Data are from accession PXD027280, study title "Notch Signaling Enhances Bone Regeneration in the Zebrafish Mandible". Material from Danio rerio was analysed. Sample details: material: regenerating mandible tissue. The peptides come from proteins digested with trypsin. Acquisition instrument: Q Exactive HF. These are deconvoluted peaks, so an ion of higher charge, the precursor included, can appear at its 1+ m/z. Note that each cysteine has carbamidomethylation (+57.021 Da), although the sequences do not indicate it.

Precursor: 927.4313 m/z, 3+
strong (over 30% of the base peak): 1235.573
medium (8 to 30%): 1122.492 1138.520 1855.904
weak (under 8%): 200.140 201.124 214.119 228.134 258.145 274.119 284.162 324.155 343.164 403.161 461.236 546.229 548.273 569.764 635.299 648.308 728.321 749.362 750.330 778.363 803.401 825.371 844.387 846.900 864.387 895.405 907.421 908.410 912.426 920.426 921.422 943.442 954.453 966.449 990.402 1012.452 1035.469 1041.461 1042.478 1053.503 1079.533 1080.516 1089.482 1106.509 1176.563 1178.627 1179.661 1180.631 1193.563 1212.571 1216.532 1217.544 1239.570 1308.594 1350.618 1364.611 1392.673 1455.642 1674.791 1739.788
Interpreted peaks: 648.31: y6; 749.36: y7; 912.43: y8; 1041.46: y9; 1138.52: y10; 569.76: y10++; 1235.57: y11; 1364.61: y12; 214.12: b2; 343.16: b3; 844.39: b8; 943.44: b9; 895.41: y8-NH3; 1217.54: y11-H2O; 1212.57: b12-H2O; 921.42: precursor-H2O+++; 200.14: int. QV-CO; 201.12: int. SI; 228.13: int. QV; 274.12: int. SW; 324.16: int. EPP; 403.16: int. SWE
Ranking:
* VNEVSNNSVSISWEPPEYTGGCQVK - very likely
Modified residues: only the fixed ones
Elemental formula: C119H182N32O43S
Theoretical neutral mass: 2779.2759 Da
Precursor error: -1.4 ppm
Species: Danio rerio
Precursor neutral mass: 2779.272 Da